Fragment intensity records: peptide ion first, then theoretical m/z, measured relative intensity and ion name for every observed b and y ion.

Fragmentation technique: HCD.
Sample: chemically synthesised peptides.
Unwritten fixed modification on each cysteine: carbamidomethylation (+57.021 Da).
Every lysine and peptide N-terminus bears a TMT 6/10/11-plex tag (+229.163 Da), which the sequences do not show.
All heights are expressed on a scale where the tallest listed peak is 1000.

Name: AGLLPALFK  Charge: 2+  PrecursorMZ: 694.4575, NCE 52
m=301.207 i=340 b1
m=358.229 i=1000 b2
m=376.276 i=180 y1
m=471.313 i=500 b3
m=523.344 i=110 y2
m=584.397 i=140 b4
m=636.428 i=40 y3
m=681.450 i=10 b5
m=707.465 i=20 y4
m=752.487 i=20 b6
m=804.518 i=40 y5

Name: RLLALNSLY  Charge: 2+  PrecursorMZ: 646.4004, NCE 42
m=182.081 i=210 y1
m=295.165 i=80 y2
m=342.242 i=190 b4^2+
m=386.271 i=160 b1
m=398.784 i=250 b5^2+
m=455.805 i=1000 b6^2+
m=499.321 i=270 b7^2+
m=555.863 i=40 b8^2+
m=612.439 i=120 b3
m=683.477 i=370 b4
m=796.561 i=300 b5
m=910.604 i=440 b6
m=997.636 i=180 b7

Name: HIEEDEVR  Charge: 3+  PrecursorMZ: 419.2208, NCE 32
m=175.119 i=160 y1
m=184.118 i=130 b1^2+
m=240.660 i=40 b2^2+
m=274.187 i=270 y2
m=305.182 i=140 b3^2+
m=367.229 i=1000 b1
m=369.703 i=50 b4^2+
m=403.230 i=170 y3
m=427.216 i=50 b5^2+
m=480.313 i=180 b2
m=518.257 i=190 y4
m=609.356 i=60 b3
m=647.299 i=320 y5
m=776.342 i=250 y6
m=853.425 i=20 b5
m=889.426 i=20 y7

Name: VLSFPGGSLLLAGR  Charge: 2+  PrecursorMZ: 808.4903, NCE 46
m=175.119 i=410 y1
m=232.140 i=110 y2
m=303.178 i=130 y3
m=329.239 i=1000 b1
m=416.262 i=140 y4
m=442.323 i=520 b2
m=529.346 i=670 y5
m=642.430 i=60 y6
m=644.375 i=30 y13^2+
m=676.423 i=420 b4
m=729.462 i=30 y7
m=773.476 i=10 b5
m=786.483 i=40 y8
m=830.497 i=40 b6
m=843.505 i=70 y9
m=887.519 i=90 b7
m=940.557 i=280 y10
m=974.551 i=190 b8
m=1087.635 i=90 b9
m=1174.658 i=90 y12
m=1287.742 i=60 y13

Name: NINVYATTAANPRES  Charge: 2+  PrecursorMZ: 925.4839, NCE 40
m=344.213 i=1000 b1
m=391.194 i=10 y3
m=457.297 i=330 b2
m=488.246 i=300 y4
m=571.340 i=670 b3
m=602.289 i=50 y5
m=670.409 i=390 b4
m=673.326 i=60 y6
m=744.363 i=70 y7
m=808.441 i=20 b13^2+
m=833.472 i=180 b5
m=845.411 i=60 y8
m=904.509 i=130 b6
m=946.459 i=60 y9
m=1005.557 i=40 b7
m=1017.496 i=110 y10
m=1106.604 i=10 b8
m=1177.641 i=20 b9
m=1180.559 i=140 y11
m=1248.679 i=10 b10
m=1279.628 i=40 y12
m=1362.721 i=10 b11
m=1393.671 i=70 y13
m=1506.755 i=20 y14